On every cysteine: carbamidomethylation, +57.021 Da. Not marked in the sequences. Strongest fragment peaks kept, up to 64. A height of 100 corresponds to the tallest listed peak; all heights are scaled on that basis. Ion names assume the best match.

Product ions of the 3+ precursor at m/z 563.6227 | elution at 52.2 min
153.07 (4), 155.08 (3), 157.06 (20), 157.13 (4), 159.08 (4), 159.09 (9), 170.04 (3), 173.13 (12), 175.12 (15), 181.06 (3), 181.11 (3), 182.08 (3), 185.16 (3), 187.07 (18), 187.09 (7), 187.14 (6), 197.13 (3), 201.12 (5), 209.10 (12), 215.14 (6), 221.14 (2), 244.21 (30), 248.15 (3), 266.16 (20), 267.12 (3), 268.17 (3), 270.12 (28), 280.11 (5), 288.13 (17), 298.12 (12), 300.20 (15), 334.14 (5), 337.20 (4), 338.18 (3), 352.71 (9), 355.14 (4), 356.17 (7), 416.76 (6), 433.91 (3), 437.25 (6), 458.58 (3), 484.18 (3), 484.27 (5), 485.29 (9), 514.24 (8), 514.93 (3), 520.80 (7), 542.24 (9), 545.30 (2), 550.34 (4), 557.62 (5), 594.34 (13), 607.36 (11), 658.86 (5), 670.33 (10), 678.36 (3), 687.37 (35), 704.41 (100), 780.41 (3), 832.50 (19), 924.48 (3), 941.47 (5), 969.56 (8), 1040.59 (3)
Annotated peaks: {"704.41": "y6", "687.37": "y12^2", "266.16": "internal-HK", "832.50": "y7", "187.07": "internal-GE", "288.13": "a2", "175.12": "y1", "594.34": "y10^2", "209.10": "internal-AH", "298.12": "b2-H2O", "607.36": "y5", "485.29": "y8^2", "159.09": "immonium W", "352.71": "y6^2", "969.56": "y8", "520.80": "y9^2", "356.17": "internal-FAH", "437.25": "y3", "416.76": "y7^2", "484.27": "internal-FAHK", "334.14": "internal-GEF", "658.86": "y11^2", "557.62": "parent-H2O^3", "355.14": "b3-H2O", "159.08": "internal-GE-CO", "337.20": "internal-AHK", "550.34": "y4", "678.36": "y12-H2O^2", "484.18": "b4-H2O", "338.18": "y2", "780.41": "y13^2", "181.11": "internal-AH-CO", "458.58": "y12^3", "155.08": "internal-PG", "1040.59": "y9", "268.17": "internal-PGI"}
Suggested sequence: EWGEFAHKPGIVYR
Match probability: 99%
Close rivals: none found
Modified residues: none | Calculated monoisotopic mass: 1687.8471 Da | Precursor mass error: -0.5 ppm | Matched intensity: 65% | Cleavages seen: 13 of 13 | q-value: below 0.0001 | Source protein: Dynamin-1-like protein, putative (EHI_013180, C4LX84) | Protein positions: 77-90 | Species: Entamoeba histolytica | Stretches of unproven order: none

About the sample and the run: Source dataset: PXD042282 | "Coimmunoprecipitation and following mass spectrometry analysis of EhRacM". In terms of species, the sample is from Entamoeba histolytica HM-1:IMSS. Recorded for this sample: strain: HM-1:IMSS; material: trophozoites; genotype: empty vector (pEhEx-HA mock); treatment: DSP crosslinking; medium: BIS medium; extract: anti-HA co-immunoprecipitation eluate. The peptides result from digestion with trypsin. Spectrometer: Orbitrap Fusion Lumos.